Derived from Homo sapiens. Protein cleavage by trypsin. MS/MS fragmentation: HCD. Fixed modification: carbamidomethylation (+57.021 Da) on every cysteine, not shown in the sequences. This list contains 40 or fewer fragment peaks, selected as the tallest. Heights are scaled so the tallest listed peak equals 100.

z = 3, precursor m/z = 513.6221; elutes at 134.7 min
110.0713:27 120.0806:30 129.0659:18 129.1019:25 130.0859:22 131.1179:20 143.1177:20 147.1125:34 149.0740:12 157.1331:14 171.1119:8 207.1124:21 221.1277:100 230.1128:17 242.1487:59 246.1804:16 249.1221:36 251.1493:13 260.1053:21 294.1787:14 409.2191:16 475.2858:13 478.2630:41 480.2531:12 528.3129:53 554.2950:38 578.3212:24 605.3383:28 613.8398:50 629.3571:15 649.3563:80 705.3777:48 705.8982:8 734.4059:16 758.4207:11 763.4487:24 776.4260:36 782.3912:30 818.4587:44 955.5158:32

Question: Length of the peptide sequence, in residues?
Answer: It contains 15 residues.

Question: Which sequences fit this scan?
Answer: AGLAASLHLTETQVK
Confidence: confident
Could also be: -

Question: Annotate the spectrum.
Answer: 147.1125 is y1 +K, 246.1804 is y2 +V, 475.2858 is y4 +TQ, 705.3777 is y6 +TE, 818.4587 is y7 +L, 955.5158 is y8 +H, 478.2630 is y8++, 578.3212 is y10++ +SL, 613.8398 is y11++ +A, 649.3563 is y12++ +A, 705.8982 is y13++ +L, 734.4059 is y14++ +G, 129.0659 is b2 +AG, 242.1487 is b3 +L, 129.1019 is y1-H2O, 130.0859 is y1-NH3, 143.1177 is int GL-CO, 171.1119 is int GL, 230.1128 is int TQ, 251.1493 is int LH, 409.2191 is int ASLH, 110.0713 is Imm-H